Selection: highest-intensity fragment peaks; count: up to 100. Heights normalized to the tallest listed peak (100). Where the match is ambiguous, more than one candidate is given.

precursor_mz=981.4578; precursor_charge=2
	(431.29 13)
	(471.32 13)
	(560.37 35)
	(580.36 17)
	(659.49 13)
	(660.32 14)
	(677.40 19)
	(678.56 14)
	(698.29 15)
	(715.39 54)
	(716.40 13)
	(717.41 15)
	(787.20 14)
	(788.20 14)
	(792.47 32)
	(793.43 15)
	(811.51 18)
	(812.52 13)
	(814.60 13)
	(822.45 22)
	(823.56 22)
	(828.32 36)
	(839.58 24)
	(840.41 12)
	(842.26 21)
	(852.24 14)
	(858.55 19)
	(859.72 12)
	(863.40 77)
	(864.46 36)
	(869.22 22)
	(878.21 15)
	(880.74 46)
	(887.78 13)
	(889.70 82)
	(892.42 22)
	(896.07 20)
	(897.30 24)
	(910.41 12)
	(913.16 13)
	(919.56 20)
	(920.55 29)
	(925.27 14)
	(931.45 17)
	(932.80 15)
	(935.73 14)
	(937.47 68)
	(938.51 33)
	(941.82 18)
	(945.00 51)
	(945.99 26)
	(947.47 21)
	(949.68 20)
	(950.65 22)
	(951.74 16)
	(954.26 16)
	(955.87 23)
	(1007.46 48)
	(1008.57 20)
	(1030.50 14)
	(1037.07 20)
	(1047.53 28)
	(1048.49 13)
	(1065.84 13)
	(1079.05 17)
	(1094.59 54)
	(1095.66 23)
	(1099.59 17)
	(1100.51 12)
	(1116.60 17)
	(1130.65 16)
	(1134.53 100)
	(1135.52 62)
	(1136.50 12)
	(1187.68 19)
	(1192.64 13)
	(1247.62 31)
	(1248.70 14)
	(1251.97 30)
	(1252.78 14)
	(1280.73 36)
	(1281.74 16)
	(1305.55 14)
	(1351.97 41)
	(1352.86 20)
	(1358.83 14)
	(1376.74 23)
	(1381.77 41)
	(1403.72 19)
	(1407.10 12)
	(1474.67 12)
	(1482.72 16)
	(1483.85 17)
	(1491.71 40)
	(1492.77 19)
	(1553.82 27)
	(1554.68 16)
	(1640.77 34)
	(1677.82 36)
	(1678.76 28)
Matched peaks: y11 = 1134.53; y8 = 863.40; y11 isotope = 1135.52; b5 = 715.39; y14 = 1491.71; y15 = 1677.82; b6 = 828.32; y8 isotope = 864.46; y7 = 792.47; y12 = 1247.62; y15 isotope = 1678.76; y10 = 1047.53; y15++ = 839.58; y13 = 1376.74; y16++ = 896.07; y14 isotope = 1492.77; y6 = 677.40; b9 = 1099.59; b5-NH3 = 698.29; y7 isotope = 793.43; y12 isotope = 1248.70; y6-NH3 = 660.32; y10-NH3 = 1030.50; y10 isotope = 1048.49; b5 isotope = 716.40; b3 = 471.32; y14-NH3 = 1474.67; b9 isotope = 1100.51
Ranked matches:
1) [Carbamidomethyl]-NLWDEISAIADDDKDGK | leaning

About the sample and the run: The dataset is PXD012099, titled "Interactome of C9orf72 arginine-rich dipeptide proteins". Sample organism: Drosophila melanogaster. The sample: material: brain (adult neurons); genotype: elavGS-driven polyPR (90-100 repeats) with GSTAP tag; treatment: bait: polyPR; extract: tandem affinity purification (GSTAP). Digestion was done with trypsin. Instrument and fragmentation method: LTQ Orbitrap Velos, CID. Fragment m/z values are accurate only to about 0.5.